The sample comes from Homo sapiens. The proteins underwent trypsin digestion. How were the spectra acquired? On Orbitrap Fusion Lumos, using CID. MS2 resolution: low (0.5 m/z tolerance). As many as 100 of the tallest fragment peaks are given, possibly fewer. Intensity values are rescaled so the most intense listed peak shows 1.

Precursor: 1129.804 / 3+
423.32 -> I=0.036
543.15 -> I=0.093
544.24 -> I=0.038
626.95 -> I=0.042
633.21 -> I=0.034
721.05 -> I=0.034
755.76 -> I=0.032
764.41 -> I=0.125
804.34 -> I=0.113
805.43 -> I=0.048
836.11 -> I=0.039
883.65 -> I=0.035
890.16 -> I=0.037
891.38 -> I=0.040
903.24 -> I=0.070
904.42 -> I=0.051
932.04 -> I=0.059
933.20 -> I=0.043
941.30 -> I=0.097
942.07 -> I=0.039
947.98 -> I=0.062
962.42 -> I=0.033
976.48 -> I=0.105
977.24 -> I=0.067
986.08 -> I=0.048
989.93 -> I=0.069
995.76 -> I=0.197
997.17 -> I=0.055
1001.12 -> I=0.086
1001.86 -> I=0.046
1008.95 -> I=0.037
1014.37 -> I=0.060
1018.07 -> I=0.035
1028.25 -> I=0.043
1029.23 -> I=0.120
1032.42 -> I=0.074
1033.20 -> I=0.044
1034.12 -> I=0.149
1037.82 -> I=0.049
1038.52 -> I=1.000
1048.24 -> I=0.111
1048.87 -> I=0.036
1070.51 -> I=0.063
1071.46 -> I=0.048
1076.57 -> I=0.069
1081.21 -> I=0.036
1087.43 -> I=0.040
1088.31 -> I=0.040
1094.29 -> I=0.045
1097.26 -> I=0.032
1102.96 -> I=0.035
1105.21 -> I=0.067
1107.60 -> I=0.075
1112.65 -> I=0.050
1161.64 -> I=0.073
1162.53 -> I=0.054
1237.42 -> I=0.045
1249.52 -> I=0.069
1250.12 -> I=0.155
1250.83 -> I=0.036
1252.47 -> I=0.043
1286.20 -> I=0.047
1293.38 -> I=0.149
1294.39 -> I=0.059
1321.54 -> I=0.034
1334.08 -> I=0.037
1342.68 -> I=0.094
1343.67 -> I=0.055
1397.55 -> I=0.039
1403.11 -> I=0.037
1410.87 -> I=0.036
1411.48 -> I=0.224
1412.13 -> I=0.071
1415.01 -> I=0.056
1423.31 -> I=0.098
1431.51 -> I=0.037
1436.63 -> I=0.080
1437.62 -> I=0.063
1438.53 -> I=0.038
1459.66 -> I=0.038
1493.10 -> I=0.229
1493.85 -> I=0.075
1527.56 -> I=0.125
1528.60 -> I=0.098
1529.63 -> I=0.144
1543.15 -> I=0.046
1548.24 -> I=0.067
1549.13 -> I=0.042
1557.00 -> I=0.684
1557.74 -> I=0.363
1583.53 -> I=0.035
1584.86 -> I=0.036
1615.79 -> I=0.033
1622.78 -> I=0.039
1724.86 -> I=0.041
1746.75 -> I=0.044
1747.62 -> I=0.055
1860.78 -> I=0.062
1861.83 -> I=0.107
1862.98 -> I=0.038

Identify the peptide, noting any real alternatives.
[TMT6plex]-TPDTC[Carbamidomethyl]PLFC[Carbamidomethyl]DFYNPHGGC[Carbamidomethyl]EWHYQPC[Carbamidomethyl] (prob. 99%)

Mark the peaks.
543.15 -> b3, 544.24 -> b3 M+1, 764.41 -> y12++, 804.34 -> b5, 805.43 -> b5 M+1, 941.30 -> b21+++, 976.48 -> y15++, 995.76 -> b22+++, 1034.12 -> y16++, 1038.52 -> b23+++, 1048.24 -> b15++, 1076.57 -> b16++, 1161.64 -> b8, 1162.53 -> b8 M+1, 1249.52 -> b19++, 1293.38 -> y10, 1294.39 -> y10 M+1, 1321.54 -> b9, 1342.68 -> b20++, 1411.48 -> b21++, 1423.31 -> y22++, 1436.63 -> b10, 1437.62 -> b10 M+1, 1493.10 -> b22++, 1527.56 -> y12, 1528.60 -> y12 M+1, 1557.00 -> b23++, 1746.75 -> b12, 1747.62 -> b12 M+1, 1860.78 -> b13

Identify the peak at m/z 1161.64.
You are looking at b8 at m/z 1161.64, which corresponds to the first 8 residues (TPDTCPLF), charge 1+.